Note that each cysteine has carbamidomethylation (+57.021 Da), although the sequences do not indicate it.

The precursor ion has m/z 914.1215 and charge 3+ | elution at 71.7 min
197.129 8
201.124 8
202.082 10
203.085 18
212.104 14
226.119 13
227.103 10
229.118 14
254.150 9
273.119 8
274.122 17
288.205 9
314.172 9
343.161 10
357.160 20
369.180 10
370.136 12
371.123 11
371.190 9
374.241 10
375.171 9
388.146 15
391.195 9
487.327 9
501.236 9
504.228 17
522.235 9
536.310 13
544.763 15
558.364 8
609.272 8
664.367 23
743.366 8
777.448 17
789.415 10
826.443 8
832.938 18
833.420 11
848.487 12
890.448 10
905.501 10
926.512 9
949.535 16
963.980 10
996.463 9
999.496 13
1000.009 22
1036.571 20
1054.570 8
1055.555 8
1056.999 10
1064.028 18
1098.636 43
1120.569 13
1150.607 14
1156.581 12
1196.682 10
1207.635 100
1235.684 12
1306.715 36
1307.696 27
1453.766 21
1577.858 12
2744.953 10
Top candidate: LDNSALEAFDSPNMHPLAQMAINIK - very high, 99%
Mods: none
Formula: C119H190N32O38S2
Monoisotopic mass: 2739.3360 Da
Precursor mass error: +2.4 ppm
Matched intensity: 29%
Cleavages seen: 14 of 24
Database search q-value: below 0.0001
Residues whose order the peaks leave open: L1-D2, S4-A5, P12-M14, P16-M20, N23-K25
Annotation: a2 201.124, b2 229.118, internal-NSA 273.119, internal-ALE 314.172, b3 343.161, y3 374.241, internal-DNSA 388.146, y4 487.327, b5 501.236, y5 558.364, b7 743.366, y14^2 789.415, y15^2 832.938, y16^2 890.448, y17^2 963.980, y18^2 999.496, y19^2 1064.028, y10 1098.636, y20^2 1120.569, y11 1235.684, y14 1577.858

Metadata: The proteins underwent trypsin digestion. These are HCD spectra.